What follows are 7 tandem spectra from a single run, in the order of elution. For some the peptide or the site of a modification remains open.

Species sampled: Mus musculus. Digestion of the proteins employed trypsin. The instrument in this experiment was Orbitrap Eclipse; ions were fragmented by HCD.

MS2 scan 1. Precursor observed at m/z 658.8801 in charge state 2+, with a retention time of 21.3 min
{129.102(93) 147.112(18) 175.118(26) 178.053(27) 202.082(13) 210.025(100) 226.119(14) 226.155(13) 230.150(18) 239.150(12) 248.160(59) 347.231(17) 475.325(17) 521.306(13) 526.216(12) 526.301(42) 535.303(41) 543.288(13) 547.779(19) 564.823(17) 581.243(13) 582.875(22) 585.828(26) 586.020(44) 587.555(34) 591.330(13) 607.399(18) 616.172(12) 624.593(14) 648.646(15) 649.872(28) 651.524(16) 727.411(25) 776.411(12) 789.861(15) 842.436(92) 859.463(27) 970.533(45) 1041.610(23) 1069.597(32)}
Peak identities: y1 = 147.11 | y2 = 248.16 | y3 = 347.23 | y4 = 475.33 | b4 = 543.29 | b6 = 727.41 | b7 = 842.44 | b8 = 970.53 | b9 = 1069.60 | b9^2 = 535.30 | b10^2 = 585.83 | y1-18 = 129.10 | y2-18 = 230.15 | b2-17 = 239.15 | b9-18^2 = 526.30 | a9 = 1041.61 | p-18^2 = 649.87
Ranked matches:
1) VRTE(+57.02)LADKVTK (moderate, 65%)
2) (+57.02)-VRTELADKVTK (very low, 5%)
3) other (very low, 30%)
The peaks do not settle the modification site.

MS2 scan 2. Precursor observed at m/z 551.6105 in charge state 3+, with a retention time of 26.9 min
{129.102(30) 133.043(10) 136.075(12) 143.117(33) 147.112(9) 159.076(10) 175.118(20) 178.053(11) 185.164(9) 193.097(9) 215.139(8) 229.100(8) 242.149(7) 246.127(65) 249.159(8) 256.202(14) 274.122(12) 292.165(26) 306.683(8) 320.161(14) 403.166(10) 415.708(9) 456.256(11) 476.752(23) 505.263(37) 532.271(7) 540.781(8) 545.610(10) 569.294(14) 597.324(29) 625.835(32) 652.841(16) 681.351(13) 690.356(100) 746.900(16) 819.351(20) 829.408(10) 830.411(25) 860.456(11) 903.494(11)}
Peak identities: y1 = 175.12 | y4 = 456.26 | y5^2 = 306.68 | y8^2 = 505.26 | y9^2 = 569.29 | y10^2 = 625.84 | y11^2 = 690.36 | y12^2 = 746.90 | b2 = 274.12 | b3 = 403.17 | y11-18^2 = 681.35 | a1 = 133.04 | a2 = 246.13 | p-18^3 = 545.61 | int(LQ) = 242.15
Ranked matches:
1) C(+57.02)LELQPQD(+57.02)RPPSR (moderate, 70%)
2) other (very low, 30%)

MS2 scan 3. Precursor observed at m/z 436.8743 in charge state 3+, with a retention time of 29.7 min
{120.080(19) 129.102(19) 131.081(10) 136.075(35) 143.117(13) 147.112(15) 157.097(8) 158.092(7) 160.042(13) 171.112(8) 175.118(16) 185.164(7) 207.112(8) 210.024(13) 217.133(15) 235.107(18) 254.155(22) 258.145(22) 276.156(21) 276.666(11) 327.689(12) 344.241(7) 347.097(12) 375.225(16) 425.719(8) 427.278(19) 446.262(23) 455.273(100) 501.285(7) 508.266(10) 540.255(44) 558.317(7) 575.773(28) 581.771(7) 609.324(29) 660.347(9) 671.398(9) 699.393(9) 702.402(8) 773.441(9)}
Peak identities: y1 = 175.12 | y3 = 508.27 | y6^2 = 425.72 | y9^2 = 540.26 | y10^2 = 575.77 | y1-17 = 158.09 | a1 = 131.08 | F immonium = 120.08
Ranked matches:
1) (+57.02)-TAGGDRADFWR (low, 40%)
2) other (low, 60%)

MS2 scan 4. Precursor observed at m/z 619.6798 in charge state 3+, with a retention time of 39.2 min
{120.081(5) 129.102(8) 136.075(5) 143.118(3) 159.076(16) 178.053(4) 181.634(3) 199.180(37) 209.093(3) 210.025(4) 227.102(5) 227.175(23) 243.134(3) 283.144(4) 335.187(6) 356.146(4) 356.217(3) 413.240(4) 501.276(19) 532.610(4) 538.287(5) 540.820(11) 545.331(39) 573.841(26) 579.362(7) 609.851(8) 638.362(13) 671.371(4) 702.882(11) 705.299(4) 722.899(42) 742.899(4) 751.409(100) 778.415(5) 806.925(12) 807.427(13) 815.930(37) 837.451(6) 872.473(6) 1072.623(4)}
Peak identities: y5 = 579.36 | y10^2 = 545.33 | y11^2 = 638.36 | y12^2 = 702.88 | y13^2 = 751.41 | y13^3 = 501.28 | y14^2 = 815.93 | y15^2 = 872.47 | b2 = 227.18 | b3 = 356.22 | y10-17 = 1072.62 | y13-17^2 = 742.90 | y14-18^2 = 806.93 | a2 = 199.18 | int(EP-18) = 209.09 | int(EP) = 227.10 | int(LE) = 243.13 | int(EPE) = 356.15 | y14-18^2 iso1 = 807.43
Ranked matches:
1) LLEPEE(+57.02)PGLSRPPLPR (very low, 25%)
2) LLEPE(+57.02)EPGLSRPPLPR (very low, 10%)
3) other (moderate, 65%)
The peaks do not settle the modification site.

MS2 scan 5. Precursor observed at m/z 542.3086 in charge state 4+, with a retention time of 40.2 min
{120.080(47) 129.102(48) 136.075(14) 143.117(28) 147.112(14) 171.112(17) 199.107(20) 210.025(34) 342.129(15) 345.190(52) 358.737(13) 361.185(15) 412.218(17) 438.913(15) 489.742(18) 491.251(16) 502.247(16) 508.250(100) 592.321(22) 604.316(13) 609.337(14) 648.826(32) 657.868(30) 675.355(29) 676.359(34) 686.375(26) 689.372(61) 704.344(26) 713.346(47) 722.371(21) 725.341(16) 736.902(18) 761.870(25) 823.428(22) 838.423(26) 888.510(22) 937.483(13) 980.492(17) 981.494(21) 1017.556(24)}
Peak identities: y1 = 147.11 | y7^2 = 358.74 | y9 = 888.51 | y10 = 1017.56 | y12^2 = 609.34 | y13^2 = 657.87 | y13^3 = 438.91 | y14^2 = 686.38 | y15^2 = 736.90 | b1 = 171.11 | y1-18 = 129.10 | a1 = 143.12
Ranked matches:
1) (+57.02)-LKGPQITGPSLEGDLGLKGTK (very low, 35%)
2) other (moderate, 65%)

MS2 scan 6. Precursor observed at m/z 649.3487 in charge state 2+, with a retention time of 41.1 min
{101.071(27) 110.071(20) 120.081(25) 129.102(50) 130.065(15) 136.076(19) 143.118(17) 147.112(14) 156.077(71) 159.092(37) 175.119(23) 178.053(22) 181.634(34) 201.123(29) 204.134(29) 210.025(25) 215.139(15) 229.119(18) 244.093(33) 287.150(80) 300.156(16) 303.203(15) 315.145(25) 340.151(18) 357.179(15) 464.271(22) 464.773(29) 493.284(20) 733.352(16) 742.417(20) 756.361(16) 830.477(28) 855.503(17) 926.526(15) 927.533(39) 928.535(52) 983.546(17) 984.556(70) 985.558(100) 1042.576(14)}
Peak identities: y1 = 147.11 | y2 = 204.13 | y3 = 303.20 | y10 = 926.53 | y11 = 983.55 | b2 = 315.15 | y1-18 = 129.10 | a1 = 101.07 | a2 = 287.15 | int(EGG) = 244.09 | int(GLE) = 300.16 | int(GLEG) = 357.18 | W immonium = 159.09
Ranked matches:
1) (+57.02)-AWGPGLEGGIVGK (very low, 35%)
2) other (moderate, 65%)

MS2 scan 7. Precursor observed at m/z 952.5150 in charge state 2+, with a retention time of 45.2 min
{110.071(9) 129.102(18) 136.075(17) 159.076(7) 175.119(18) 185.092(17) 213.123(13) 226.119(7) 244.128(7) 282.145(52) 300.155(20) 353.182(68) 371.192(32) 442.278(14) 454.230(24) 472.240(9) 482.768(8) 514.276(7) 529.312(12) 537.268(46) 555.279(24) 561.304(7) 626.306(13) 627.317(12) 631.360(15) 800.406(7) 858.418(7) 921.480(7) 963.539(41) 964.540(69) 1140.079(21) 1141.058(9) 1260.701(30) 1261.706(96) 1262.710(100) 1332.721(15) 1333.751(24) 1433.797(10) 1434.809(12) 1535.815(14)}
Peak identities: y1 = 175.12 | y4 = 442.28 | y5 = 529.31 | y9 = 963.54 | y12 = 1260.70 | b2 = 213.12 | b3 = 300.16 | b4 = 371.19 | b5 = 472.24 | b3-18 = 282.15 | b4-18 = 353.18 | b5-18 = 454.23 | b6-18 = 555.28 | int(AS) = 159.08 | int(PS) = 185.09 | H immonium = 110.07
Ranked matches:
1) (+27.99)-IASATTAPSIPSHLSPGLR (high, 90%)
Chemical formula: C83H138N24O27 | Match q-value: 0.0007 | Source protein: Mitogen-activated protein kinase kinase kinase 1 (Map3k1, P53349)